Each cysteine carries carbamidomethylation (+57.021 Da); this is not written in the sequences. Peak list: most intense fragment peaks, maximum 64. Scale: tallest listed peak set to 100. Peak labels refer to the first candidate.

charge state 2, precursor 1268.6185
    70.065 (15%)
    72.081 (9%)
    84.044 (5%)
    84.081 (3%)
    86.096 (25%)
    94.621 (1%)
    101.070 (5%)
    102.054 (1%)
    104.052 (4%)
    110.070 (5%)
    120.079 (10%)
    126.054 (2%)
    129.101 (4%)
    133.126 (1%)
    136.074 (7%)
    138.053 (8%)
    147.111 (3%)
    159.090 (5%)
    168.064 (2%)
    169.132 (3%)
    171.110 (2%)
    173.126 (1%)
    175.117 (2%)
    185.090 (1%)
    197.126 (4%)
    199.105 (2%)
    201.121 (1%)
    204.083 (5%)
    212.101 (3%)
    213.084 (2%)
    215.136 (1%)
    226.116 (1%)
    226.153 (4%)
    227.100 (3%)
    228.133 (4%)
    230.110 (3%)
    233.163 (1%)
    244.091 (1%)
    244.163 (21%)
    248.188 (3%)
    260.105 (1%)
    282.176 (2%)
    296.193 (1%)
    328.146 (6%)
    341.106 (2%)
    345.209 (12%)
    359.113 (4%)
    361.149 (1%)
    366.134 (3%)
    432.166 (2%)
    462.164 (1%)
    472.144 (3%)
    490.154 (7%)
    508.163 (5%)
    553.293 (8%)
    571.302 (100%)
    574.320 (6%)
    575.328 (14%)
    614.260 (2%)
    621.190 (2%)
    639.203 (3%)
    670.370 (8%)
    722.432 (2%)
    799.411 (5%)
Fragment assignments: 147.111: y1; 244.163: y2; 345.209: y3; 571.302: y5; 670.370: y6; 799.411: y7; 508.163: b5; 639.203: b6; 129.101: y1-H2O; 226.153: y2-H2O; 553.293: y5-H2O; 359.113: b4-H2O; 490.154: b5-H2O; 621.190: b6-H2O; 169.132: int VP-CO; 171.110: int TP-CO; 173.126: int TV-CO; 197.126: int VP; 199.105: int TP; 201.121: int TV; 212.101: int QT-H2O; 215.136: int TL; 227.100: int PE; 230.110: int QT; 260.105: int MQ; 328.146: int PET; 361.149: int MQT; 70.065: imm(P); 72.081: imm(V); 84.044: imm(E-H2O); 84.081: imm(K-NH3); 86.096: imm(L/I); 101.070: imm(Q); 102.054: imm(E); 104.052: imm(M)
Best candidate: DSSSMMQTLLTVTQNVEVPETPK selected as M+1
Estimated confidence: 80%
Next best: anything else 20%

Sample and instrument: Material from Homo sapiens was analysed. Sample conditions: strain: U2OS; material: cells; method: SILAC labelling, Q Exactive. Protease: trypsin. Which fragmentation method? HCD.